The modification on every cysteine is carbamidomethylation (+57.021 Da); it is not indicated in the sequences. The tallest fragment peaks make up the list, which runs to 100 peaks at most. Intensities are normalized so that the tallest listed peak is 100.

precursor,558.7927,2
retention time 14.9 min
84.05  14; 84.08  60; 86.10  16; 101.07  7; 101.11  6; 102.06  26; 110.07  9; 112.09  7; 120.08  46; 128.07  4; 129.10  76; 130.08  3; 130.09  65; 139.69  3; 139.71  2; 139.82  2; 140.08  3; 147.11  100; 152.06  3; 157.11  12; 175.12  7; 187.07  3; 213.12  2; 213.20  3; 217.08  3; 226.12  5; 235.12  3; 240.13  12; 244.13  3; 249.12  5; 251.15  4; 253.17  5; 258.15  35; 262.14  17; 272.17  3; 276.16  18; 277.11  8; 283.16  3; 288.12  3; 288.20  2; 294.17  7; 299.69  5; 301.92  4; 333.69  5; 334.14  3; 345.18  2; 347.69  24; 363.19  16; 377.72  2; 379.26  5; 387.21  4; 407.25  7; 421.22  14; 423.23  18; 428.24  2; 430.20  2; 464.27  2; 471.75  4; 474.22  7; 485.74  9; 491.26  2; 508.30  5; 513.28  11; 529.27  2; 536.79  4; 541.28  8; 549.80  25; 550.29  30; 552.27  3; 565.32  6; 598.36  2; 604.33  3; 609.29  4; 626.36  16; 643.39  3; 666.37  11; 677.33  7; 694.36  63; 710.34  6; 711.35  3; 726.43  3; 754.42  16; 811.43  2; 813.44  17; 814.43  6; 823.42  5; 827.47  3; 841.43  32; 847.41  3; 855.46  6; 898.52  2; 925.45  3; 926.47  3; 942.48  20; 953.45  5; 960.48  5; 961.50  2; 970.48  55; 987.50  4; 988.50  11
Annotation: Imm-E-H2O = 84.05 | Imm-K-NH3 = 84.08 | Imm-L/I = 86.10 | Imm-K = 101.11 | Imm-E = 102.06 | Imm-H = 110.07 | Imm-R-NH3 = 112.09 | Imm-F = 120.08 | y1-H2O = 129.10 | y1-NH3 = 130.09 | y1 = 147.11 | GE internal = 187.07 | HL internal = 251.15 | y2-H2O = 258.15 | y2 = 276.16 | b5++ = 283.16 | TGE internal = 288.12 | b2 = 294.17 | GEF internal = 334.14 | b6++ = 347.69 | a3 = 379.26 | b3 = 407.25 | b7++ = 421.22 | y3 = 423.23 | b8++ = 485.74 | b4 = 508.30 | parent-H2O++ = 549.80 | parent-NH3++ = 550.29 | y4 = 552.27 | b5 = 565.32 | y5 = 609.29 | a6 = 666.37 | b6-NH3 = 677.33 | b6 = 694.36 | y6 = 710.34 | a7 = 813.44 | y7 = 823.42 | b7 = 841.43 | y8-H2O = 942.48 | b8-NH3 = 953.45 | y8 = 960.48 | b8 = 970.48
Likeliest peptide: RHLTGEFEK 99%
Mass error: -1.4 ppm
Share of listed intensity explained: 75%
From protein: GTP-binding nuclear protein Ran (RAN, P62826)
Residues whose order the peaks leave open: none

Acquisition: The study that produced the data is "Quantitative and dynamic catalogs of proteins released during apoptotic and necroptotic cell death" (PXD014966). This sample is of Homo sapiens origin. Experimental condition: treatment: vehicle (DMSO); time: 7 h; method: label-free. Cleaved with trypsin. Note that fragmentation was by HCD.